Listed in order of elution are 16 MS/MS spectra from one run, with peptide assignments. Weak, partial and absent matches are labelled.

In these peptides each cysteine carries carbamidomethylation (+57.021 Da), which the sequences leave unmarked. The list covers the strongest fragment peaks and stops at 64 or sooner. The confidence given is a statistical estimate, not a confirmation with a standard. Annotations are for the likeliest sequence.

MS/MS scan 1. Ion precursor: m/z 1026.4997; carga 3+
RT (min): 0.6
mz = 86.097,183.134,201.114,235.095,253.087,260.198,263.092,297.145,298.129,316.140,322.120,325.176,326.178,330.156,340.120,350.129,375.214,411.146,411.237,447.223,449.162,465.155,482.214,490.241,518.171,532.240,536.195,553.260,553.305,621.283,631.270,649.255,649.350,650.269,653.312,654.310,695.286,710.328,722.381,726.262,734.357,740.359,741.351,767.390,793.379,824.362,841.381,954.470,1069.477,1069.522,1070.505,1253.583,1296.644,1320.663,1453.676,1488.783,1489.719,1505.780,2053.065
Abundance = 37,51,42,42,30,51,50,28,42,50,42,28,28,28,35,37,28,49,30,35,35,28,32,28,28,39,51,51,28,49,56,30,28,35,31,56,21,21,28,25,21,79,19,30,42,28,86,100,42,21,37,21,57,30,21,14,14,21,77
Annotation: y8 (954.470), y7 (841.381), y6 (740.359), y11 (1296.644), b6-H2O (631.270), y2 (260.198), L/I immonium (86.097), internal-FDAI (447.223), y5 (653.312), y4 (490.241), y7-NH3 (824.362), b12-NH3 (1253.583), y9 (1069.522), b14-NH3 (1453.676), y13-H2O (1488.783), y13-NH3 (1489.719)
Best candidate: LSDFDAIASNHVSITPLNLDLTSYDDLK
ID confidence: 90%

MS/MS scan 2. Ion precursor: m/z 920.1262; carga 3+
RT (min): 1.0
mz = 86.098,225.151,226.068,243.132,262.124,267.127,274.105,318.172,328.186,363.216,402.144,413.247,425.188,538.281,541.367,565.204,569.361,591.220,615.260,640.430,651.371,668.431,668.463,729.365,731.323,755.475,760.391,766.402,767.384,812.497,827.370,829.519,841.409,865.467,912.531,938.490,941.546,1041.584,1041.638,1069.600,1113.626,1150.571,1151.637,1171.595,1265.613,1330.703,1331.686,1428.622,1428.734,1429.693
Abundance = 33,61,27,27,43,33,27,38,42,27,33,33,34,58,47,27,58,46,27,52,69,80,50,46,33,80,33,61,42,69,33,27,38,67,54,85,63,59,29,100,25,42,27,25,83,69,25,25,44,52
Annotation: b10 (1069.600), y11 (1265.613), b7 (755.475), y5 (651.371), b8 (812.497), b12 (1330.703), y7 (865.467), y6 (766.402), y4 (538.281), internal-DIV (328.186), L/I immonium (86.098)
Best candidate: RILSVVSGQEFNYDGDIVDLLYDK
ID confidence: 90%

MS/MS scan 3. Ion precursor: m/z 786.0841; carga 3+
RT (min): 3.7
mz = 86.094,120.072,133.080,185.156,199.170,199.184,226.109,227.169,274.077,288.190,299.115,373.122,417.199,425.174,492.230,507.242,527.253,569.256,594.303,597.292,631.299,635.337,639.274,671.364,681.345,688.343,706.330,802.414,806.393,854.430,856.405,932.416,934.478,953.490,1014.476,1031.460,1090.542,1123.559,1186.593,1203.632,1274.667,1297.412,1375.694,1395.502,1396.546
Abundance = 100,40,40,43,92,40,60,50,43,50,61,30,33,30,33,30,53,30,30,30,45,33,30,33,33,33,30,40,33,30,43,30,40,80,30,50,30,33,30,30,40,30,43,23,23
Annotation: L/I immonium (86.094), y9 (953.490), y13 (1375.694), a2 (199.184), y15^2 (802.414), y12 (1274.667), y11-NH3 (1186.593), y10 (1090.542), y11 (1203.632)
Best candidate: LLIDQGIEVTALHFNIGFGGNK
ID confidence: 90%

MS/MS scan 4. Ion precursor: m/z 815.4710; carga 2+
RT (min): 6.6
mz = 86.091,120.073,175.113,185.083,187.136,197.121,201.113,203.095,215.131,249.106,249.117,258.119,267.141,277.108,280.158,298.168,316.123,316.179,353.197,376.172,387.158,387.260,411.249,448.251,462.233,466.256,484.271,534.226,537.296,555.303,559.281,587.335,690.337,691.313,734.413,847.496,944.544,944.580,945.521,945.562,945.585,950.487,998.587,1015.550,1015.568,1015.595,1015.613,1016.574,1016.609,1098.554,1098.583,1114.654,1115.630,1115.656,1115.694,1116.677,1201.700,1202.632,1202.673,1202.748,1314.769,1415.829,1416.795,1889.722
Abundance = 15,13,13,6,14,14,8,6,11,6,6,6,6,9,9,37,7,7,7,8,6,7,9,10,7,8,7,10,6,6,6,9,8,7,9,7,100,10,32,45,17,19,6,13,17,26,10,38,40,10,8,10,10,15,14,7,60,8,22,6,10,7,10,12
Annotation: y8 (944.544), y11 (1201.700), y9 (1015.595), b11 (1114.654), y12 (1314.769), y6 (734.413), y13 (1415.829), y7 (847.496), y9-NH3 (998.587)
Best candidate: ITTLSVAPLFAEVIR
ID confidence: 99%

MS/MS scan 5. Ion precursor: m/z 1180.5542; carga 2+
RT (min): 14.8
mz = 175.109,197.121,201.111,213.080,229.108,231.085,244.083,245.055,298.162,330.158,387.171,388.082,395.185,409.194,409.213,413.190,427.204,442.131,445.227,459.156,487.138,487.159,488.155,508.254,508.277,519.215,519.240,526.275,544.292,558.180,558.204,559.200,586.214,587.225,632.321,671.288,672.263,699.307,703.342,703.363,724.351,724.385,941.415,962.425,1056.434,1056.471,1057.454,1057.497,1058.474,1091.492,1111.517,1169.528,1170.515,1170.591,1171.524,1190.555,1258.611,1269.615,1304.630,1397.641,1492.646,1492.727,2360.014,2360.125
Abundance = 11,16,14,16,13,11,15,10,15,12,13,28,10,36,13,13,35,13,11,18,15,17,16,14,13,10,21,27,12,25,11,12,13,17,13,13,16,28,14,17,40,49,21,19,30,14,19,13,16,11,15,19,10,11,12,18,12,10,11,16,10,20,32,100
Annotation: y6 (724.385), y10 (1111.517), y12^2 (703.342), b5 (544.292), y11 (1258.611), b4 (445.227)
Best candidate: ETITVVPGASFFNSADSFAMIR
ID confidence: 90%

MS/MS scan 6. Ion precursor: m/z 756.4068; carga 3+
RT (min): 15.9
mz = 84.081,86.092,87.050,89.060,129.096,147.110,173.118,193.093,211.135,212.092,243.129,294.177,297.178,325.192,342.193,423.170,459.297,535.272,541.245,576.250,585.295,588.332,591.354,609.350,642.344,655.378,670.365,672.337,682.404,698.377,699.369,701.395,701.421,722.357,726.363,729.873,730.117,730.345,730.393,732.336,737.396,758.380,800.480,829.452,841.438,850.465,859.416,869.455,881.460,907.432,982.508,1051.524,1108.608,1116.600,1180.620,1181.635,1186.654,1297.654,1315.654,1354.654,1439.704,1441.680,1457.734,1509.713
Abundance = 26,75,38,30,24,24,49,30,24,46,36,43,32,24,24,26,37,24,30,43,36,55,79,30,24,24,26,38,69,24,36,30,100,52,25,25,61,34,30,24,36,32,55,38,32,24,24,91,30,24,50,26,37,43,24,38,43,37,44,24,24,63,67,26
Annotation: y6 (701.421), y5 (588.332), y7 (800.480), b10 (982.508), y11 (1186.654), y4 (459.297), b13 (1297.654), b7-H2O (737.396), K-NH3 immonium (84.081), b14 (1354.654), y1 (147.110), b8-H2O (850.465)
Best candidate: SIETPNLLGGVESGLVLEIQAK
ID confidence: 90%

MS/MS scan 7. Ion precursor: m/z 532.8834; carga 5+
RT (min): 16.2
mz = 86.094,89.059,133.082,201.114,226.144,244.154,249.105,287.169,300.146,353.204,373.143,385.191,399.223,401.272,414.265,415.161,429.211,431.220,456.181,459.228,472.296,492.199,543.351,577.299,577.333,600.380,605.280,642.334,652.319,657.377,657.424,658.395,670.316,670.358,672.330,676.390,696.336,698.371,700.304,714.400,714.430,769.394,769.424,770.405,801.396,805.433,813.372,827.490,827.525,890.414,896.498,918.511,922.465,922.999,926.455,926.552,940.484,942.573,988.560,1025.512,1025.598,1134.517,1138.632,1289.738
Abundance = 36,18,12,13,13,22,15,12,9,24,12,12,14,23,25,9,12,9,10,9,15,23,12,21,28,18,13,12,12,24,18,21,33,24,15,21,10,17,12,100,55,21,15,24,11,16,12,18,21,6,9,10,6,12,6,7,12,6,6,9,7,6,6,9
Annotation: L/I immonium (86.094), y5 (577.333), y4 (414.265), b4 (492.199), y6 (676.390), y7 (805.433), b5 (605.280), b3-H2O (373.143), y8 (918.511)
Best candidate: EFNTLLVIDPTKEEILEVYGLPK
ID confidence: 60%

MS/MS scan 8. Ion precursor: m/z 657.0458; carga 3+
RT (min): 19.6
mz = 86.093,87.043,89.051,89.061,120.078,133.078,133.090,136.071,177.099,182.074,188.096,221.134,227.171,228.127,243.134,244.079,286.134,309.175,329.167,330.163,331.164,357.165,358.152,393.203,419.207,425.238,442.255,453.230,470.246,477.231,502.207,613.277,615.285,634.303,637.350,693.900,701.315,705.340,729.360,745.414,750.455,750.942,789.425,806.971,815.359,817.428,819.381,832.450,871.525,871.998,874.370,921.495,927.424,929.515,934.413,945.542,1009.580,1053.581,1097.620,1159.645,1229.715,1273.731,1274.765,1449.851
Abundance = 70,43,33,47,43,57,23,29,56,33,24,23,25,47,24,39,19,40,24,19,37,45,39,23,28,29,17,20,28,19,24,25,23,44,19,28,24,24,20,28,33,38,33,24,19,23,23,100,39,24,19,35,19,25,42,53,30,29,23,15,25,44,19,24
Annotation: y7 (832.450), y8 (945.542), y11 (1273.731), y15^2 (871.525), y13^2 (750.455), y12^2 (693.900), b4-NH3 (453.230)
Best candidate: LNEIILNTILSTLNNRK
ID confidence: 90%

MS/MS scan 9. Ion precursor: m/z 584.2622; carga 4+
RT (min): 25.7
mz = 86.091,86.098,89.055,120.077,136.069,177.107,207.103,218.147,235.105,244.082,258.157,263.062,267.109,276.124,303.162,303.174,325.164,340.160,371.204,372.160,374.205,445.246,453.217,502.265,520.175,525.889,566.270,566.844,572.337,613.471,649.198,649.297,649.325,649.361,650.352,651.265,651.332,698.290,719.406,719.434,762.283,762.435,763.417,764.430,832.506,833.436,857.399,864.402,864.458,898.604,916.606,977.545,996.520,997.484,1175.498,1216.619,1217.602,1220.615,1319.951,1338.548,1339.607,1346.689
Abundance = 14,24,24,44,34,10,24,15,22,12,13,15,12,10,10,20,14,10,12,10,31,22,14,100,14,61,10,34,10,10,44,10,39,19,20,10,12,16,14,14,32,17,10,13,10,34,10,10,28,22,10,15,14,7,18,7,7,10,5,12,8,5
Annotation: y6 (502.265), b6 (762.283), L/I immonium (86.098), y5 (445.246), y3 (303.174), b10 (1175.498), y8 (762.435), b4 (520.175), y10 (996.520), b11 (1338.548), y12 (1216.619)
Best candidate: M[Oxidation]DEQELINEGYYAIFGAAGAR
ID confidence: 90%

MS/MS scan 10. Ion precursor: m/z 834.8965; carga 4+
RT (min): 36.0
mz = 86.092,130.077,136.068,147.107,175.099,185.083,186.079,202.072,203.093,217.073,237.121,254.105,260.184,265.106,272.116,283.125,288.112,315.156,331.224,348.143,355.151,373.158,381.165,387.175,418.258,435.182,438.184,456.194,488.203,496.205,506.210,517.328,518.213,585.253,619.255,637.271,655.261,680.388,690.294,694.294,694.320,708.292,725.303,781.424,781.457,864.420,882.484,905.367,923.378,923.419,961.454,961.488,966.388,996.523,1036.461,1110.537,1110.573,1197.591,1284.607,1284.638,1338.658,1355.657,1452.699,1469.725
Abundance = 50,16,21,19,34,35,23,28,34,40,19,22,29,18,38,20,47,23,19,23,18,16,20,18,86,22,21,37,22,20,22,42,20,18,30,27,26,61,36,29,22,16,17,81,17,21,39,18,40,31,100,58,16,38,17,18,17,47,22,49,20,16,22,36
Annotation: y4 (418.258), y7 (781.424), y6 (680.388), y12 (1284.638), y11 (1197.591), y5 (517.328), y8 (882.484), b3-H2O (272.116), y9 (996.523), y14 (1469.725), b9-H2O (923.419), b6-H2O (637.271), y14-NH3 (1452.699), y13-NH3 (1338.658), y3 (331.224), y10 (1110.573), b10-H2O (1036.461), y13 (1355.657)
Best candidate: TTSTTYAQSLLSNLTDAVNASSNNTTYVSALK
ID confidence: 90%

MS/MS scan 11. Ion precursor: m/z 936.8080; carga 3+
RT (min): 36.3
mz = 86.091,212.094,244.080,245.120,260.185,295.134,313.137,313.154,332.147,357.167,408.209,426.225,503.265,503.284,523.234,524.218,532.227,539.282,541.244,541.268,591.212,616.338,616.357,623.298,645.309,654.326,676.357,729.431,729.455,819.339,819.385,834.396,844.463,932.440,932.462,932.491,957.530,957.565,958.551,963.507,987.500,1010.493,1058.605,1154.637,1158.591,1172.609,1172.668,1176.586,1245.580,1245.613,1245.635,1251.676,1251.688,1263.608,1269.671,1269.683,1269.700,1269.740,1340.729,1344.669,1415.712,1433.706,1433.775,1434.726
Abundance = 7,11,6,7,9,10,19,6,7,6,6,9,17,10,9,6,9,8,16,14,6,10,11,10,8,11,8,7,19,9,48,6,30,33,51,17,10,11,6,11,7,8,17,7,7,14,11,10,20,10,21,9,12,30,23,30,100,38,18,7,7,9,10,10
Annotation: y11 (1269.700), y7 (844.463), y6 (729.455), y9 (1058.605), y11-H2O (1251.688), y5 (616.357), y10 (1172.668), y8 (957.565), y4 (503.284), y10-H2O (1154.637)
Best candidate: SSLGLIYDLPFSVM[Oxidation]PNTLDLINELK
ID confidence: 90%

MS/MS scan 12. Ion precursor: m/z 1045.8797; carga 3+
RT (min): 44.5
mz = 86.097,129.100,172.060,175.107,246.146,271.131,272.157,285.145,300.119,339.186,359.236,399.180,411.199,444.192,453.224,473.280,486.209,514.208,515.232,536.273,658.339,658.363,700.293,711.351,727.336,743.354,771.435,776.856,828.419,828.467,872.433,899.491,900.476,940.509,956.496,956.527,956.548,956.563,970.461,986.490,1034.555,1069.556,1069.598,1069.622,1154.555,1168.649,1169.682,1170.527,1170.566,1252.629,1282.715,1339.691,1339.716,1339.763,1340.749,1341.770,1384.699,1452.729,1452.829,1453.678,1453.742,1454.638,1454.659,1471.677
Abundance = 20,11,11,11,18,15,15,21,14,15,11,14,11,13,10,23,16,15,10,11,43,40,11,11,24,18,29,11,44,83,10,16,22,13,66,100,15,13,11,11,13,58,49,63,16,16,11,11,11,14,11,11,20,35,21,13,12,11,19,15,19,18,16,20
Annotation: y10 (956.527), y8 (828.467), y11 (1069.622), y6 (658.363), y14 (1339.763), y7 (771.435), y4 (473.280), L/I immonium (86.097), b15 (1471.677), y15 (1452.829), b15-NH3 (1454.638), y9 (899.491), a3 (272.157), internal-PSD (300.119), y3 (359.236), y13 (1282.715), b12 (1170.527)
Best candidate: DALNASGLEPSDVDSVILGNVLGAGLGQNIAR
ID confidence: 85%
Alternatives: DALNASGLKPSDVDSVILGNVLGAGLGQNIAR selected as M+1 [5%]

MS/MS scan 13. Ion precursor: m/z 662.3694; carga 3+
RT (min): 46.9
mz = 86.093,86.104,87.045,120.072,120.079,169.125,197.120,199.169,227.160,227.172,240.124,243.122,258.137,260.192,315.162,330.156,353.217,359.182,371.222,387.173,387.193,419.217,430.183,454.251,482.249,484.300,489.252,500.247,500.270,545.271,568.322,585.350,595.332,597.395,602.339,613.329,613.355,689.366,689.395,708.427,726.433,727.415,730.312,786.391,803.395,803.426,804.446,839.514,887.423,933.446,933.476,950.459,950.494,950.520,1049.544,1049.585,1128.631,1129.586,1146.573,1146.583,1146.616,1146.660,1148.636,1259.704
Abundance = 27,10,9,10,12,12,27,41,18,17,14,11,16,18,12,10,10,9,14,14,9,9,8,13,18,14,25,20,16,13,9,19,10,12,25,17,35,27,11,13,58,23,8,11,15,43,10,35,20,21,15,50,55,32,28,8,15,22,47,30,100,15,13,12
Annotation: y10 (1146.616), b6 (726.433), y7 (803.426), b7 (839.514), L/I immonium (86.093), y10-NH3 (1129.586), y2 (260.192), y10-H2O (1128.631), b3 (371.222), b8^2 (484.300), b6-H2O (708.427), y11 (1259.704), b5 (597.395), b3-H2O (353.217)
Best candidate: ELKILEIQKSELETAIK
ID confidence: 90%

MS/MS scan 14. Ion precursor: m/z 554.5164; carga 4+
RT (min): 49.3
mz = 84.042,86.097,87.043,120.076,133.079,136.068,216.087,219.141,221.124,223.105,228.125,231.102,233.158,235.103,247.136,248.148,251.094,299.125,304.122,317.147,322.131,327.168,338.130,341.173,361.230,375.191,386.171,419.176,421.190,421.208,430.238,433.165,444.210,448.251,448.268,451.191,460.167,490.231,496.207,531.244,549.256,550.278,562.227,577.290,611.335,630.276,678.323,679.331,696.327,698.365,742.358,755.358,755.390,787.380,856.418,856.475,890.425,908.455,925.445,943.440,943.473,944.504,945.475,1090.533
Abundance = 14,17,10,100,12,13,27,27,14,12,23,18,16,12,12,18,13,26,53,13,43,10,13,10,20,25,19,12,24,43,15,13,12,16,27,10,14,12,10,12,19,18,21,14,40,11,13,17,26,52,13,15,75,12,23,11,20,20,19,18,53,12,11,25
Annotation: y7 (755.390), y9 (943.473), b3-H2O (304.122), y6 (698.365), b4 (421.208), b3 (322.131), y5 (611.335), y4 (448.268), b6 (696.327), y10 (1090.533), y8 (856.418), b5 (549.256), y9-H2O (925.445), precursor-NH3^4 (550.278), L/I immonium (86.097), Q-NH3 immonium (84.042), internal-SYS (338.130), b6-H2O (678.323), b5-H2O (531.244), y6-NH3^2 (341.173)
Best candidate: SSFVQFLTNTFSTGSYSLTK
ID confidence: 90%

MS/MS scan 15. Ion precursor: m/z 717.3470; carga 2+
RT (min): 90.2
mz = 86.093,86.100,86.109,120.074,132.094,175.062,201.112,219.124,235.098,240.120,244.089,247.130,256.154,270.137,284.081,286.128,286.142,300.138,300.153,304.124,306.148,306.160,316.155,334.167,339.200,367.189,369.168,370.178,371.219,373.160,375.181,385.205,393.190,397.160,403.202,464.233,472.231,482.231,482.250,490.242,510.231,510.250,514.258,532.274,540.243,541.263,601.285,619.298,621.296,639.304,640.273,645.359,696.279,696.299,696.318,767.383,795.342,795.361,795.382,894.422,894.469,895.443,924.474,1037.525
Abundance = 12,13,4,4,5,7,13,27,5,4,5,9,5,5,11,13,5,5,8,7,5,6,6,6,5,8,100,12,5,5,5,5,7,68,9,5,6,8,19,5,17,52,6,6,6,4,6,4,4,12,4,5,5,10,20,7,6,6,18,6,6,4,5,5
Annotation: b5 (510.250), b7 (696.318), b8 (795.382), b6 (639.304), b9 (894.469), y3 (306.160), y9 (924.474), y4-H2O (375.181), b6-H2O (621.296)
Best candidate: [Gln->pyro-Glu]-QGDIIEGVVFSSSL
ID confidence: 90%

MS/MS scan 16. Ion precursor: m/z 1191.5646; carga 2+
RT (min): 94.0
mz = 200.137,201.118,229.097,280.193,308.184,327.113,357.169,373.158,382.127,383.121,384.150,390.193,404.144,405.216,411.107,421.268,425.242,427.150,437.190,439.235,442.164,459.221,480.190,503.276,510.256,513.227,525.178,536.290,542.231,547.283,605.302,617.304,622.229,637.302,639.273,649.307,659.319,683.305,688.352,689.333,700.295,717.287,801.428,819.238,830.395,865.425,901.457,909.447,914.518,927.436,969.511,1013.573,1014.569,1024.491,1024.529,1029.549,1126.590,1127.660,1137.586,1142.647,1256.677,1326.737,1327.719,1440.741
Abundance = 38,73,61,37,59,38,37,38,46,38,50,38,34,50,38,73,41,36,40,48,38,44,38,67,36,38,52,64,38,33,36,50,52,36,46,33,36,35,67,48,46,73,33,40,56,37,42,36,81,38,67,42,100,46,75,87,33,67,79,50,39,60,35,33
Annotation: y9 (1029.549), y8 (914.518), y4 (503.276), y6 (688.352), y17^2 (969.511), b5-NH3 (525.178), b6-NH3 (622.229), y10 (1142.647), b6 (639.273), y11-NH3 (1256.677), b5 (542.231), y3 (390.193), b8 (865.425), b4-H2O (427.150), y7 (801.428)
Best candidate: ESNNPPLIDEMLDLLANINEK
ID confidence: 99%

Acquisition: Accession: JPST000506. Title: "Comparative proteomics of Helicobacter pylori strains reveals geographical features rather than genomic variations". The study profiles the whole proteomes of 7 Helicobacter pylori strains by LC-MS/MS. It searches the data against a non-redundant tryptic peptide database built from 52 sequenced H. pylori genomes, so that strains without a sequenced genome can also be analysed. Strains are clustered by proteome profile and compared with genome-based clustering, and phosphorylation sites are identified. Recorded for this sample: organism: Helicobacter pylori. Cleavage enzyme: trypsin.